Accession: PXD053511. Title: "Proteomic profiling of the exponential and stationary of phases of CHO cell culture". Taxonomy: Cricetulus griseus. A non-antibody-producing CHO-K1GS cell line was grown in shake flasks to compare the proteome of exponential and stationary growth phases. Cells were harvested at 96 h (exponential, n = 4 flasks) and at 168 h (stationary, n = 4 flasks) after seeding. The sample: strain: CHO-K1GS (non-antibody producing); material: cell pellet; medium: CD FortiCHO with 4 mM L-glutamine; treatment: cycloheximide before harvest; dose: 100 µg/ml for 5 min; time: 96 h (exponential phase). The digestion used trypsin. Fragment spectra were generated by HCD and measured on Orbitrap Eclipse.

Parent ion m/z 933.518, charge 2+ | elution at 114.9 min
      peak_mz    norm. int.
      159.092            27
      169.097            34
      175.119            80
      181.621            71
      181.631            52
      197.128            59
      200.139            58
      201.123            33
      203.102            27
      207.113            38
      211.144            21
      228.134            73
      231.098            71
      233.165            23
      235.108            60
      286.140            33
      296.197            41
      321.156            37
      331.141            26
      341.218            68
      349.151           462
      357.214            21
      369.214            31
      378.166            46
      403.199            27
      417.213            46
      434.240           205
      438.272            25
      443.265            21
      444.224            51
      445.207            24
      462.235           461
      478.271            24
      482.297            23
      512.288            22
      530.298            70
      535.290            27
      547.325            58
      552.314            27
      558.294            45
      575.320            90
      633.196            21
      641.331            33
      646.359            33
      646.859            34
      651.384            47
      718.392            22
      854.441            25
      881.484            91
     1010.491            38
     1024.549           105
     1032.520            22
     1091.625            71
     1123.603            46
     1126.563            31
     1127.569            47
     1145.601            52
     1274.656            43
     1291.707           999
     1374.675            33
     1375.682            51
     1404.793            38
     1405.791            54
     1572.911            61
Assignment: SFNLIPAVGLNVYSMLK
ID confidence: confident, 99%
Modifications: none | Chemical formula: C87H140N20O23S | Intensity explained: 70% | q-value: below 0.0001
Peak identities:
169.097 → int. PA
200.139 → int. NL-CO
207.113 → a2
211.144 → int. IP
228.134 → int. NL
235.108 → b2
321.156 → a3
331.141 → b3-H2O
341.218 → int. NLI
349.151 → b3
434.240 → a4
438.272 → int. NLIP
444.224 → b4-H2O
445.207 → b4-NH3
462.235 → b4
478.271 → y4
547.325 → a5
552.314 → int. PAVGLN
558.294 → b5-NH3
575.320 → b5
641.331 → y5
646.359 → y12^2
646.859 → y12^2 13C
854.441 → y7
881.484 → b9-H2O
1024.549 → y9
1291.707 → y12
1404.793 → y13
1405.791 → y13 13C